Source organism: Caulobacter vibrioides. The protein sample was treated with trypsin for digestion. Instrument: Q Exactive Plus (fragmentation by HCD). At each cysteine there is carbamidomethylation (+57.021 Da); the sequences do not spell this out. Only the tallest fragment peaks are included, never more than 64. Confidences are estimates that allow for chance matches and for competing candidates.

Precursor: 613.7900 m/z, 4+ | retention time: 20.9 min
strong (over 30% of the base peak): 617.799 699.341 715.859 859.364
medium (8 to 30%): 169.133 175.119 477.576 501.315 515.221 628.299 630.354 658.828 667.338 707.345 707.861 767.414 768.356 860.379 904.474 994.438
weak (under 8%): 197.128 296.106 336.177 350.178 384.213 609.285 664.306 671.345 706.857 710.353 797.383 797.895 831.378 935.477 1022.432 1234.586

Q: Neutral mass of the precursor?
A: The neutral mass is 2451.131 Da, from (m/z − 1.00728) × 4.

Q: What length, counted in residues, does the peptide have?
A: Peptide length = 22 residues.

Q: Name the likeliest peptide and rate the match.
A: GRDGEIACYPVSENHHEGGVLR (near certain)

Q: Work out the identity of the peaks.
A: y1 at 175.119, y5 at 501.315, y6 at 630.354, y7 at 767.414, y7++ at 384.213, y8 at 904.474, y11 at 1234.586, y11++ at 617.799, y12++ at 667.338, y13++ at 715.859, y13+++ at 477.576, y14++ at 797.383, b5 at 515.221, b6 at 628.299, b7 at 699.341, b7++ at 350.178, b8 at 859.364, b9 at 1022.432, y12-NH3++ at 658.828, y13-H2O++ at 706.857, y13-NH3++ at 707.345, a7 at 671.345, a8 at 831.378, a9 at 994.438, prec-H2O++++ at 609.285, int(PV-CO) at 169.133, int(PV) at 197.128, int(PVSENH) at 664.306

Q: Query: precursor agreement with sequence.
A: From the calculated m/z, 613.7910, an error of -1.7 ppm follows.

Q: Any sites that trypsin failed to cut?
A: 1, on the C-terminal side of R2.